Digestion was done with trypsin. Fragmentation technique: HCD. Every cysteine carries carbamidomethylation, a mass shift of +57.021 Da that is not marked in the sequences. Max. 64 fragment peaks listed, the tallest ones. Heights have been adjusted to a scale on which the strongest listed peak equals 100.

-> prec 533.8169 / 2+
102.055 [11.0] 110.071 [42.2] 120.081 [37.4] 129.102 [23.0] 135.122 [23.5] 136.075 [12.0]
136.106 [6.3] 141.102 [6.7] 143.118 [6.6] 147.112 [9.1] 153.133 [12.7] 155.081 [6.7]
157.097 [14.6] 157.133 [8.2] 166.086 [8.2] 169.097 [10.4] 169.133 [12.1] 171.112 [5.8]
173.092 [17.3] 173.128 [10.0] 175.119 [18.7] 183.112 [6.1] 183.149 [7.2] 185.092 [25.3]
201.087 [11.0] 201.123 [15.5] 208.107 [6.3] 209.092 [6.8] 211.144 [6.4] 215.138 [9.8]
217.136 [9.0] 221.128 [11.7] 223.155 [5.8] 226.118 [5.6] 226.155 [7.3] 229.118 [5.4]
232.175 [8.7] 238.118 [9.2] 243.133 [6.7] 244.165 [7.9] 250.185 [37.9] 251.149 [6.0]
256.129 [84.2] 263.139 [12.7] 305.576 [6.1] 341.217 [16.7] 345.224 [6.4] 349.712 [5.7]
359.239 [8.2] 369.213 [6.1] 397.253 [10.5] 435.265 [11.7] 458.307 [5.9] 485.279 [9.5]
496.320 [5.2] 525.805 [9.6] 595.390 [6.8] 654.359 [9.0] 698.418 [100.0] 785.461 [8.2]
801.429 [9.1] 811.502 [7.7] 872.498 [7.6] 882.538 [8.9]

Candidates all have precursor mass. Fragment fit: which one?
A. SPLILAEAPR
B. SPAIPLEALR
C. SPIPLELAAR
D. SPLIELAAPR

B. Matched b and y ion counts: 4 for A, 9 for B, 3 for C and 3 for D.

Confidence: confident, 98%
Fragment annotation: [(102.06, "imm E"), (157.10, "a2"), (175.12, "y1"), (185.09, "b2"), (238.12, "b3-H2O"), (256.13, "b3"), (341.22, "a4"), (349.71, "y6(2+)"), (359.24, "y3"), (369.21, "b4"), (397.25, "y7-H2O(2+)"), (698.42, "y6"), (811.50, "y7"), (882.54, "y8")]